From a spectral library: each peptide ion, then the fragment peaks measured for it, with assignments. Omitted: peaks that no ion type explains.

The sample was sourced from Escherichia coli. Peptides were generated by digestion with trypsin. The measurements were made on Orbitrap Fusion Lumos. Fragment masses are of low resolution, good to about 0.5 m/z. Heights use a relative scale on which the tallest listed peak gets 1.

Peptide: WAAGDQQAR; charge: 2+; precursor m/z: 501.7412
745.3 (1.00) <y7>
816.3 (0.67) <y8>
230.1 (0.53) <a2>
158.0 (0.41) <y1-NH3>
674.3 (0.41) <y6>
175.1 (0.38) <y1>
746.3 (0.35) <y7 13C>
258.1 (0.31) <b2>
817.4 (0.29) <y8 13C>
246.1 (0.19) <y2>
485.2 (0.18) <y4-NH3>
617.2 (0.16) <y5>
739.3 (0.15) <b7-H2O>
374.2 (0.12) <y3>
675.3 (0.12) <y6 13C>
240.1 (0.12) <b2-H2O>
Assignment confidence: 0.99

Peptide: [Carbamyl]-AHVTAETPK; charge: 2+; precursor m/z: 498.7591
244.1 (1.00) <y2>
252.1 (0.94) <b2>
110.1 (0.73) <Imm-H>
646.3 (0.41) <y6>
745.4 (0.31) <y7>
351.2 (0.26) <b3>
129.1 (0.24) <y1-H2O>
147.1 (0.21) <y1>
226.1 (0.20) <y2-H2O>
345.2 (0.19) <y3>
441.7 (0.16) <y8(2+)>
505.2 (0.14) <b5-H2O>
224.1 (0.13) <a2>
647.3 (0.13) <y6 13C>
746.4 (0.12) <y7 13C>
235.1 (0.12) <b2-NH3>
628.2 (0.11) <y6-H2O>
452.2 (0.10) <b4>
652.3 (0.10) <b6>
727.3 (0.09) <y7-H2O>
523.2 (0.08) <b5>
545.3 (0.07) <y5>
434.2 (0.07) <b4-H2O>
323.2 (0.07) <a3>
456.2 (0.06) <y4-H2O>
474.3 (0.06) <y4>
334.2 (0.04) <b3-NH3>
Assignment confidence: 0.90